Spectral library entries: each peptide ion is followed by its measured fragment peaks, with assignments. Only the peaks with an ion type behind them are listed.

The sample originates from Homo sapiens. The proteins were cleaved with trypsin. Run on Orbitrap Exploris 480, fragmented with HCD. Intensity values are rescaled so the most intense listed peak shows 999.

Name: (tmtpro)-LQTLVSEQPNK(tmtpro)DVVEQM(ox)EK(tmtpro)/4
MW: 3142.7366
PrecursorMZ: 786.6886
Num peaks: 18
305.214 417 tag ion
418.299 193 b1
451.320 448 y1
518.362 118 a2
546.357 999 b2
580.362 183 y2
629.394 279 b3-H2O
647.405 603 b3
663.401 124 y3-CH4SO
742.480 86 b4-H2O
759.433 204 PNK(tmtpro)D internal
760.489 545 b4
858.502 191 PNK(tmtpro)DV internal
859.557 190 b5
928.574 68 b6-H2O
957.570 73 PNK(tmtpro)DVV internal
1099.593 80 y13++
1143.105 101 y14++
Confidence: 0.99

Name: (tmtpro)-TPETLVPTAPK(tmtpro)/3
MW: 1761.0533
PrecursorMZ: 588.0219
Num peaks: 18
252.135 169 PTA-H2O internal
270.145 71 PTA internal
274.691 151 y2++
305.215 780 tag ion
378.268 78 a1
406.263 672 b1
451.320 634 y1
475.319 387 a2
548.373 999 y2
619.409 207 y3
632.358 252 b3
705.414 88 a4
715.396 257 b4-H2O
720.459 89 y4
733.405 489 b4
817.510 125 y5
828.482 83 b5-H2O
846.490 251 b5
Confidence: 0.99

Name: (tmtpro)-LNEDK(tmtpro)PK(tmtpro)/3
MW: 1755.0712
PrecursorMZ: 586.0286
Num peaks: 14
305.215 598 tag ion
390.304 171 a1
418.299 284 b1
451.320 319 y1
490.842 141 y3++
530.362 153 y2-H2O
532.342 124 b2
548.373 999 y2
604.861 56 b5++
633.390 53 a3
661.384 132 b3
669.893 44 y6++
776.411 503 b4
791.419 60 NEDK(tmtpro) internal
Confidence: 0.99

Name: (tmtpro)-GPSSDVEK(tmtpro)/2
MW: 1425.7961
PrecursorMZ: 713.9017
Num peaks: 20
305.215 719 tag ion
334.242 106 a1
362.236 724 b1
387.151 197 PSSD internal
451.320 768 y1
546.322 128 b3
562.351 87 y2-H2O
580.363 357 y2
605.356 86 a4
615.264 71 PSSDVE internal
633.353 92 b4
679.431 500 y3
748.380 999 b5
794.460 138 y4
819.454 128 a6
847.447 284 b6
881.491 166 y5
948.500 74 a7
976.492 239 b7
1065.573 341 y7
Confidence: 0.99

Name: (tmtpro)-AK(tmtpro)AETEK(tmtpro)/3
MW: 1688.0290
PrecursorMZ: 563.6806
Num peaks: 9
305.215 999 tag ion
348.257 215 a1
376.252 779 b1
451.320 962 y1
504.819 187 b4++
580.362 179 y2
681.411 287 y3
810.451 169 y4
881.490 319 y5
Confidence: 0.99